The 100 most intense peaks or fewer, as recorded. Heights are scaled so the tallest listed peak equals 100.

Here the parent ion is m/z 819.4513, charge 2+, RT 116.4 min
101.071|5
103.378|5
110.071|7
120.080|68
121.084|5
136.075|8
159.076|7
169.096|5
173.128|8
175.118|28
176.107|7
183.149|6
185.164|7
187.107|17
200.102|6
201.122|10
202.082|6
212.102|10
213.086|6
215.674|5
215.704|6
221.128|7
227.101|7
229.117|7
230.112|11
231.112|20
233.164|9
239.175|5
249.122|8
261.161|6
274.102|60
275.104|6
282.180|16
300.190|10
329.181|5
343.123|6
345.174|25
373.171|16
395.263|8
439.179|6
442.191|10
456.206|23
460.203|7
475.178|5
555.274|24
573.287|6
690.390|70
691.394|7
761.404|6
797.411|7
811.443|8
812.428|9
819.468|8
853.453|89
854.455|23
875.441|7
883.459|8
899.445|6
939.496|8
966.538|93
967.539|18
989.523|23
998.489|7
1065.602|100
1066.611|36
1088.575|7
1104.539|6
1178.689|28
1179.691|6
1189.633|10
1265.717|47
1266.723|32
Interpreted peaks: 120.080 [imm(F)]; 121.084 [imm(F) isotope]; 136.075 [imm(Y)]; 159.076 [b(2)]; 169.096 [internal VS-H2O]; 173.128 [internal SI-CO]; 175.118 [y(1)]; 187.107 [internal VS]; 201.122 [internal SI]; 274.102 [b(3)]; 275.104 [b(3) isotope]; 282.180 [internal VSI-H2O]; 300.190 [internal VSI]; 345.174 [a(4)]; 373.171 [b(4)]; 442.191 [b(5)-H2O]; 460.203 [b(5)]; 555.274 [b(6)-H2O]; 573.287 [b(6)]; 690.390 [y(6)]; 691.394 [y(6) isotope]; 853.453 [y(7)]; 854.455 [y(7) isotope]; 966.538 [y(8)]; 967.539 [y(8) isotope]; 1065.602 [y(9)]; 1066.611 [y(9) isotope]; 1178.689 [y(10)]; 1179.691 [y(10) isotope]; 1265.717 [y(11)]; 1266.723 [y(11) isotope]
Peptide candidates:
#1 SADVSIVLYPLSAFR - very strong, 99%
Error: +3.4 ppm; Explained intensity: 73%; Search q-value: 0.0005

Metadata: Digest: trypsin. MS used: Q Exactive HF.